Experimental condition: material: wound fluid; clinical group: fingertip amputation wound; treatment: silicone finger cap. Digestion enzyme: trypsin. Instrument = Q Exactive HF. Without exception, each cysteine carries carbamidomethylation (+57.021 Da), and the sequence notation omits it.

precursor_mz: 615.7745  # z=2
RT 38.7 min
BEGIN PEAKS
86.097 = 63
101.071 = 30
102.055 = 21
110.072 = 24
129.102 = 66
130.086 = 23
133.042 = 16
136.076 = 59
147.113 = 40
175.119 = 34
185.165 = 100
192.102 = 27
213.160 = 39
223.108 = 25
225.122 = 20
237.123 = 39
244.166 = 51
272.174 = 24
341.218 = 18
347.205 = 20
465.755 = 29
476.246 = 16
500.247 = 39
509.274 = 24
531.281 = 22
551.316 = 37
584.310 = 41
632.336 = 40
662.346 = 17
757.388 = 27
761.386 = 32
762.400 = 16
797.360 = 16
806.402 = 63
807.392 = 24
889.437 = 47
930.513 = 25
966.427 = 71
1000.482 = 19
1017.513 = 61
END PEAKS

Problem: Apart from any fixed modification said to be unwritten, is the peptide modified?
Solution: No.

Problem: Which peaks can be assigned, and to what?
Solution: 175.119 y1 +R; 347.205 y3 +AT; 476.246 y4 +E; 662.346 y6 +SV; 806.402 y8 +GS; 966.427 y9 +C; 237.123 a2; 102.055 immonium E; 133.042 immonium C(cam); 136.076 immonium Y

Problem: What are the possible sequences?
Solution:
#1 YTCGSSVEATR	0.99

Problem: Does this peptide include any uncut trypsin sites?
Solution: There are none.

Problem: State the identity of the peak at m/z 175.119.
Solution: The peak at m/z 175.119 is the ion y1, which here means the last residue (R), charge 1+.

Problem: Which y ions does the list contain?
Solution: y1, y3, y4, y6, y8 and y9.

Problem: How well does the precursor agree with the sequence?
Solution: Using the theoretical m/z of 615.7746, one obtains an error of -0.2 ppm.